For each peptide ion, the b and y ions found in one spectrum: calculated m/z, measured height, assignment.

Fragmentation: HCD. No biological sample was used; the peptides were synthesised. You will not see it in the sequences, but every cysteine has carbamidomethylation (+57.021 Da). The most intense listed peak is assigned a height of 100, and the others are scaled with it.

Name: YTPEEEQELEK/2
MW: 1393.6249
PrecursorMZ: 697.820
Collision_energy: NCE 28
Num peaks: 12
147.113 2 y_1
265.118 8 b_2
276.155 2 y_2
389.239 2 y_3
518.282 1 y_4
565.764 100 y_9²⁺
616.288 4 y_10²⁺
646.341 2 y_5
775.383 4 y_6
904.426 12 y_7
1033.468 8 y_8
1130.521 27 y_9

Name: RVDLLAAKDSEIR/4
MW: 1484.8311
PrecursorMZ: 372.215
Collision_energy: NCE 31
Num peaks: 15
175.119 15 y_1
256.177 4 b_2
288.203 23 y_2
371.204 100 b_3
374.203 26 y_6²⁺
409.722 18 y_7²⁺
417.246 3 y_3
445.241 36 y_8²⁺
484.288 67 b_4
501.783 6 y_9²⁺
504.278 20 y_4
597.372 6 b_5
619.305 52 y_5
747.400 12 y_6
818.437 4 y_7

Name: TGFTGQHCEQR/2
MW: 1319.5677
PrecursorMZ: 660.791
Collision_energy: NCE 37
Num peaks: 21
159.076 28 b_2
175.119 28 y_1
303.178 55 y_2
306.145 31 b_3
365.158 33 y_5²⁺
407.193 7 b_4
432.220 17 y_3
457.698 22 y_7²⁺
464.214 4 b_5
508.222 42 y_8²⁺
581.757 16 y_9²⁺
592.251 77 y_4
610.267 14 y_10²⁺
729.310 100 y_5
857.368 21 y_6
889.362 1 b_8
914.390 95 y_7
1015.437 65 y_8
1018.405 1 b_9
1162.506 11 y_9
1219.527 5 y_10

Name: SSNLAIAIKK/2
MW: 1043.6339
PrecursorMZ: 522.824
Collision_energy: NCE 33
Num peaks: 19
147.113 20 y_1
175.071 19 b_2
275.208 42 y_2
289.114 31 b_3
378.771 3 y_7²⁺
388.292 16 y_3
402.198 12 b_4
435.792 10 y_8²⁺
459.329 35 y_4
473.235 10 b_5
479.308 9 y_9²⁺
572.413 44 y_5
586.320 4 b_6
643.450 100 y_6
657.357 4 b_7
756.534 34 y_7
770.441 2 b_8
870.577 26 y_8
957.609 3 y_9